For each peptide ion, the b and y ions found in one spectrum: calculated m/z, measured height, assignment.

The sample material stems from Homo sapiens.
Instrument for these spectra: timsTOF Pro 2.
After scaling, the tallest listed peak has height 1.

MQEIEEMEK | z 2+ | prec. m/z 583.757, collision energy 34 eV
[260.106,0.17] <b2>,
[389.149,0.27] <b3>,
[407.196,0.47] <y3>,
[502.233,0.31] <b4>,
[536.238,0.27] <y4>,
[665.281,1.00] <y5>,
[760.318,0.05] <b6>,
[778.365,0.20] <y6>,
[907.408,0.78] <y7>,
[1035.466,0.44] <y8>

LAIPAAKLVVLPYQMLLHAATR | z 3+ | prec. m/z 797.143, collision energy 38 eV
[334.696,0.45] <y6 2+>,
[395.265,0.17] <b4>,
[555.300,0.23] <y5>,
[602.319,0.26] <y10 2+>,
[650.845,1.00] <y11 2+>,
[668.384,0.30] <y6>,
[707.387,0.32] <y12 2+>,
[756.921,0.30] <y13 2+>,
[778.519,0.12] <b8>,
[781.468,0.13] <y7>,
[862.998,0.23] <y15 2+>,
[877.587,0.31] <b9>,
[1040.567,0.33] <y9>,
[1300.683,0.24] <y11>,
[1512.836,0.25] <y13>

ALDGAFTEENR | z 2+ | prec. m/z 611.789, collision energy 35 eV
[300.155,0.12] <b3>,
[418.204,0.14] <y3>,
[428.214,0.20] <b5>,
[547.247,0.14] <y4>,
[575.282,0.11] <b6>,
[648.295,0.41] <y5>,
[676.330,0.24] <b7>,
[795.363,1.00] <y6>,
[866.400,0.12] <y7>,
[923.422,0.24] <y8>,
[1038.449,0.59] <y9>,
[1151.533,0.09] <y10>

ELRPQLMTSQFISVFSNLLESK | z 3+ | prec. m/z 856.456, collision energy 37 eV
[434.739,0.40] <b7 2+>,
[476.271,0.16] <y4>,
[485.263,1.00] <b8 2+>,
[592.808,0.36] <b10 2+>,
[624.346,0.28] <b5>,
[666.342,0.55] <b11 2+>,
[703.398,0.40] <y6>,
[737.430,0.29] <b6>,
[790.430,0.55] <y7>,
[868.471,0.16] <b7>,
[937.499,0.40] <y8>,
[969.519,0.18] <b8>,
[1036.540,0.25] <y18 2+>,
[1036.567,0.38] <y9>,
[1056.551,0.16] <b9>,
[1103.090,0.14] <b19 2+>,
[1123.599,0.44] <y10>,
[1167.612,0.47] <b20 2+>,
[1184.609,0.37] <b10>,
[1236.683,0.34] <y11>,
[1383.752,0.19] <y12>,
[1630.862,0.26] <b14>

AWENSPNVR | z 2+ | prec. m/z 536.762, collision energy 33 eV
[387.166,0.62] <b3>,
[485.283,0.58] <y4>,
[572.315,0.70] <y5>,
[686.358,0.38] <y6>,
[815.401,1.00] <y7>

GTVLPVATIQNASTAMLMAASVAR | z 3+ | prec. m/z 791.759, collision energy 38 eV
[258.145,0.52] <b3>,
[371.229,0.66] <b4>,
[432.257,0.34] <y4>,
[468.282,0.61] <b5>,
[503.294,0.57] <y5>,
[574.331,0.18] <y6>,
[638.387,0.53] <b7>,
[640.328,0.41] <y13 2+>,
[705.371,1.00] <y7>,
[739.435,0.46] <b8>,
[818.455,0.38] <y8>,
[949.496,0.36] <y9>,
[980.578,0.37] <b10>,
[1002.024,0.64] <y20 2+>,
[1020.533,0.34] <y10>,
[1058.566,0.31] <y21 2+>,
[1121.581,0.31] <y11>,
[1208.613,0.72] <y12>

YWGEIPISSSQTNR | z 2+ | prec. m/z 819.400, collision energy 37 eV
[350.150,0.30] <b2>,
[407.171,0.26] <b3>,
[518.268,0.21] <y4>,
[536.214,0.51] <b4>,
[605.300,0.18] <y5>,
[649.298,0.29] <b5>,
[692.332,0.06] <y6>,
[746.351,0.10] <b6>,
[779.364,0.44] <y7>,
[859.435,0.23] <b7>,
[892.448,0.19] <y8>,
[946.467,0.42] <b8>,
[989.501,1.00] <y9>,
[1033.499,0.37] <b9>,
[1102.585,0.22] <y10>,
[1288.649,0.17] <y12>

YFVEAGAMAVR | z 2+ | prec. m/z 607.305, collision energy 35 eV
[274.187,0.02] <y2>,
[311.139,0.58] <b2>,
[345.224,0.11] <y3>,
[410.207,0.09] <b3>,
[476.265,0.17] <y4>,
[539.250,0.13] <b4>,
[547.302,0.09] <y5>,
[604.324,0.53] <y6>,
[610.287,0.02] <b5>,
[675.361,0.85] <y7>,
[738.346,0.06] <b7>,
[804.403,1.00] <y8>,
[903.472,0.61] <y9>,
[940.423,0.02] <b9>,
[1050.540,0.19] <y10>

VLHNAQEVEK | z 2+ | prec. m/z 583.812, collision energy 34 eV
[276.155,1.00] <y2>,
[375.224,0.31] <y3>,
[464.262,0.69] <b4>,
[504.266,0.36] <y4>,
[663.357,0.23] <b6>,
[703.362,0.28] <y6>,
[792.400,0.57] <b7>,
[817.405,0.58] <y7>,
[891.468,0.96] <b8>,
[954.464,0.57] <y8>

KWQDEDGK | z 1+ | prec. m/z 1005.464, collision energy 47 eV
[204.134,1.00] <y2>,
[558.267,0.29] <b4>,
[563.231,0.65] <y5>,
[687.310,0.68] <b5>,
[691.289,0.53] <y6>,
[802.337,0.29] <b6>,
[877.369,0.86] <y7>

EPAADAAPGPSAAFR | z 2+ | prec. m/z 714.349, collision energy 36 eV
[369.177,0.04] <b4>,
[393.224,0.03] <y3>,
[464.262,0.29] <y4>,
[484.204,0.20] <b5>,
[555.241,0.42] <b6>,
[626.278,0.39] <b7>,
[648.346,0.07] <y6>,
[705.368,0.16] <y7>,
[802.421,1.00] <y8>,
[873.458,0.09] <y9>,
[944.495,0.09] <y10>,
[1059.522,0.57] <y11>,
[1130.559,0.14] <y12>,
[1201.596,0.03] <y13>